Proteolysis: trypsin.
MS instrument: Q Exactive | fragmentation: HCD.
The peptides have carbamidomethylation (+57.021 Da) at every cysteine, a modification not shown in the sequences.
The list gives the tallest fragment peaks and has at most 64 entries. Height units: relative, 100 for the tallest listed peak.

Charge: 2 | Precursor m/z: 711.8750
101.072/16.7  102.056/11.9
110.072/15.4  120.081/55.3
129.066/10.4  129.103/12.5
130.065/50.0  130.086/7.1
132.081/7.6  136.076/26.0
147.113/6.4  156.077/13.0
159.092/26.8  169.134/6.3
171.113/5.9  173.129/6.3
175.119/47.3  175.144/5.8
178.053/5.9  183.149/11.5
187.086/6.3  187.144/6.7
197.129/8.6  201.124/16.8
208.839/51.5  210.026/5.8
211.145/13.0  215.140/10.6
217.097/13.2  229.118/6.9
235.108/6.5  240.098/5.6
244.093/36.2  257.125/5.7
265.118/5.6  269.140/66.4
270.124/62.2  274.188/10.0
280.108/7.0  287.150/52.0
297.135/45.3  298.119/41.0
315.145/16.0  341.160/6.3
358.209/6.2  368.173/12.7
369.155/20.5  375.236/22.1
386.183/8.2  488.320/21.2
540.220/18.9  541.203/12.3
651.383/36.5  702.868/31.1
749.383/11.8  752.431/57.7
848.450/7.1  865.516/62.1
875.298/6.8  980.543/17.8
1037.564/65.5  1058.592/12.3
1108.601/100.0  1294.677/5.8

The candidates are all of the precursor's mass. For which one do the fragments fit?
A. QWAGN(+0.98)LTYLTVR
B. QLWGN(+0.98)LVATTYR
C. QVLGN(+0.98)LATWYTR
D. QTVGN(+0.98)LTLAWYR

The answer is A, QWAGN(+0.98)LTYLTVR.

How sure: confident
Peak identities: a1 101.072; int AG 129.066; imm. Y 136.076; imm. W 159.092; int TV-CO 173.129; y1 175.119; int LT-CO 187.144; int LT-H2O 197.129; int TV 201.124; int LT 215.140; int N(+0.98)L 229.118; int AGN(+0.98) 244.093; int TY 265.118; y2 274.188; a2 287.150; b2-H2O 297.135; b2-NH3 298.119; b2 315.145; y3-NH3 358.209; b3-H2O 368.173; b3-NH3 369.155; y3 375.236; b3 386.183; y4 488.320; b5-H2O 540.220; b5-NH3 541.203; y5 651.383; p-H2O++ 702.868; y6 752.431; y7 865.516; y8 980.543; y9 1037.564; y10 1108.601; y11 1294.677